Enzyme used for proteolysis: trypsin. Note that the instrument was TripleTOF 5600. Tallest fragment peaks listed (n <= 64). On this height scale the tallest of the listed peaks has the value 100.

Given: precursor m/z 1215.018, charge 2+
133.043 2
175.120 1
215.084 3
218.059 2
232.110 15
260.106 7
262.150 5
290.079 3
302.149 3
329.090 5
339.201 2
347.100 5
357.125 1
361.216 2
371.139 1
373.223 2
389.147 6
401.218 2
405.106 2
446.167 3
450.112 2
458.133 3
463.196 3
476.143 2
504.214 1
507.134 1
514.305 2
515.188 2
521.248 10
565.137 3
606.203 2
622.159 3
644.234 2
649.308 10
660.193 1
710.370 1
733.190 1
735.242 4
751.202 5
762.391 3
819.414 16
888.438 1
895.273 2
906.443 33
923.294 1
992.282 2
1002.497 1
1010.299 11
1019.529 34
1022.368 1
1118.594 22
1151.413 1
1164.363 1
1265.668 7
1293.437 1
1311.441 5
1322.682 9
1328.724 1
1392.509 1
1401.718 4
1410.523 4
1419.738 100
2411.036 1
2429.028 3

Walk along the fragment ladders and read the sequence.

The precursor appears at m/z 1215.018 with charge 2+; its neutral mass is 2428.021 Da.

y fragments, read from the C-terminus, starting with one water and one proton (19.018):
y1 175.120: +156.102 = R
y2 262.150: +87.030 = S
y3 361.216: +99.066 = V
y4 521.248: +160.032 = C(+57.02)
y5 649.308: +128.060 = Q
y6 762.391: +113.083 = L/I
y7 819.414: +57.023 = G
y8 906.443: +87.029 = S
y9 1019.529: +113.086 = L/I
y10 1118.594: +99.065 = V
y11 1265.668: +147.074 = F
y12 1322.682: +57.014 = G
y13 1419.738: +97.056 = P
What remains between the final y ion and the whole peptide (MH+)? 1009.29 = a stretch that the mass alone does not identify

Stepping through the b ions from the N-terminus, beginning from a proton (1.007):
b2 260.106: +259.099 = possibly C(+57.02) + V, or M + Q (order not shown)
b3 389.147: +129.041 = E
b4 446.167: +57.020 = G
b5 606.203: +160.036 = C(+57.02)
b6 735.242: +129.039 = E
b7 895.273: +160.031 = C(+57.02)
b8 1010.299: +115.026 = D
b10 1164.363: +154.064 = possibly G + P (order not shown)
b11 1311.441: +147.078 = F
b12 1410.523: +99.082 = V

What the steps support is <259.099>EGC[+57.0215]EC[+57.0215]DPGFVLSGLQC[+57.0215]VSR; they leave the rest open. Mass does not tell L from I, so L stands for either.

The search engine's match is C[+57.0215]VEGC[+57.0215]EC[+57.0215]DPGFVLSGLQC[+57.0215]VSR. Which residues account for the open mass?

Gap 259.099 -> C[+57.0215]V (259.099)
Its calculated mass is 2428.028 Da, and the precursor gives 2428.021.

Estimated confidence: very high, 99%
Ions assigned:
| m/z | ion |
|---|---|
| 175.120 | y1 |
| 262.150 | y2 |
| 361.216 | y3 |
| 521.248 | y4 |
| 649.308 | y5 |
| 762.391 | y6 |
| 819.414 | y7 |
| 906.443 | y8 |
| 1019.529 | y9 |
| 1118.594 | y10 |
| 1265.668 | y11 |
| 1322.682 | y12 |
| 1419.738 | y13 |
| 710.370 | y13 2+ |
| 260.106 | b2 |
| 389.147 | b3 |
| 446.167 | b4 |
| 606.203 | b5 |
| 735.242 | b6 |
| 895.273 | b7 |
| 1010.299 | b8 |
| 1164.363 | b10 |
| 1311.441 | b11 |
| 1410.523 | b12 |
| 888.438 | y8-H2O |
| 1002.497 | y9-NH3 |
| 1401.718 | y13-H2O |
| 371.139 | b3-H2O |
| 992.282 | b8-H2O |
| 1293.437 | b11-H2O |
| 1392.509 | b12-H2O |
| 133.043 | a1 |
| 232.110 | a2 |
| 2429.028 | parent |
| 218.059 | int GC[+57.0215] |
| 290.079 | int C[+57.0215]E |
| 302.149 | int PGF |
| 329.090 | int EGC[+57.0215]-H2O |
| 347.100 | int EGC[+57.0215] |
| 401.218 | int PGFV |
| 405.106 | int EC[+57.0215]D |
| 450.112 | int C[+57.0215]EC[+57.0215] |
| 476.143 | int EGC[+57.0215]E |
| 507.134 | int GC[+57.0215]EC[+57.0215] |
| 514.305 | int PGFVL |
| 565.137 | int C[+57.0215]EC[+57.0215]D |